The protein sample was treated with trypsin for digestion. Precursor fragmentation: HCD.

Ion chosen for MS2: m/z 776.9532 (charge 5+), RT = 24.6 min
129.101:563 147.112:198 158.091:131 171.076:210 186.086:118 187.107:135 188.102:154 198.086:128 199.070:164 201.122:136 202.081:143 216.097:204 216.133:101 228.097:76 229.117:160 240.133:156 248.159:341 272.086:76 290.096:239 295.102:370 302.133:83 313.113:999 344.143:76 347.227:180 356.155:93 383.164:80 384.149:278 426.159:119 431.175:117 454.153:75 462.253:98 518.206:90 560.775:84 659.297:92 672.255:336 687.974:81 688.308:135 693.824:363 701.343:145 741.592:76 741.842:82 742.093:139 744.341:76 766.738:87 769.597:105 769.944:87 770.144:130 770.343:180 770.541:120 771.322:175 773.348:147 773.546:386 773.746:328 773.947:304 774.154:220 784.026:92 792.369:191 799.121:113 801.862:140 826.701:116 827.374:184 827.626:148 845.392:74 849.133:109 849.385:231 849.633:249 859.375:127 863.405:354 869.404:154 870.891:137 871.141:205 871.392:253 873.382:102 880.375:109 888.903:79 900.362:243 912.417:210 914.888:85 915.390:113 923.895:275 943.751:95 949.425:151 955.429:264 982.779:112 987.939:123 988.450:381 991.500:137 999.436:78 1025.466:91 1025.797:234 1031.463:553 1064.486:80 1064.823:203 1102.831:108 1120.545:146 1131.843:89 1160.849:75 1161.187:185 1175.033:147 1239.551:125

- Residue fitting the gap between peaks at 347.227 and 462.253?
  The spacing of 115.026 matches aspartate (D), whose residue mass is 115.027.

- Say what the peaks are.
  - 147.112: y1+
- 248.159: y2+
- 347.227: y3+
- 462.253: y4+
- 792.369: y7+
- 863.405: y8+
- 991.500: y9+
- 1120.545: y10+
- 560.775: y10++
- 693.824: y12++
- 801.862: y14++
- 859.375: y15++
- 923.895: y16++
- 987.939: y17++
- 1031.463: y18++
- 687.974: y18+++
- 1175.033: y21++
- 1239.551: y22++
- 826.701: y22+++
- 869.404: y23+++
- 912.417: y24+++
- 955.429: y25+++
- 988.450: y26+++
- 1064.486: y28+++
- 1102.831: y29+++
- 1131.843: y30+++
- 1160.849: y31+++
- 216.097: b2+
- 129.101: y1-H2O+
- 688.308: y6-NH3+
- 845.392: y8-H2O+
- 914.888: y16-H2O++
- 915.390: y16-NH3++
- 198.086: b2-H2O+
- 199.070: b2-NH3+
- 313.113: b3-NH3+
- 383.164: b4-H2O+
- 384.149: b4-NH3+
- 672.255: b7-H2O+
- 771.322: b8-H2O+
- 900.362: b9-H2O+
- 999.436: b10-H2O+
- 188.102: a2+
- 773.348: prec-H2O^5
- 773.546: prec-NH3^5
- 158.091: int NA-CO
- 186.086: int NA
- 187.107: int SV
- 201.122: int VT
- 202.081: int SN
- 216.133: int SK
- 229.117: int VE
- 272.086: int SSD-H2O
- 290.096: int SSD
- 302.133: int SDV
- 344.143: int DVE
- 431.175: int SDVE
- 773.746: prec-NH3^5 iso1
- 773.947: prec-NH3^5 iso2
- 774.154: prec-NH3^5 iso3
- 1064.823: y28+++ iso1
- 1161.187: y31+++ iso1

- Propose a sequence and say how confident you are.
  QSNASSDVEVEEKETSVSKEDTDHEEKASNEDVTK, 99%

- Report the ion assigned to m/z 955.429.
  Assignment for m/z 955.429: y25+++, i.e. the last 25 residues (EEKETSVSKEDTDHEEKASNEDVTK), charge 3+.

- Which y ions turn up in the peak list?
  y1, y2, y3, y4, y7, y8, y9, y10, y12, y14, y15, y16, y17, y18, y21, y22, y23, y24, y25, y26, y28, y29, y30 and y31.

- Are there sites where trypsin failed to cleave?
  Yes; the enzyme missed 3, after K13, K19 and K27.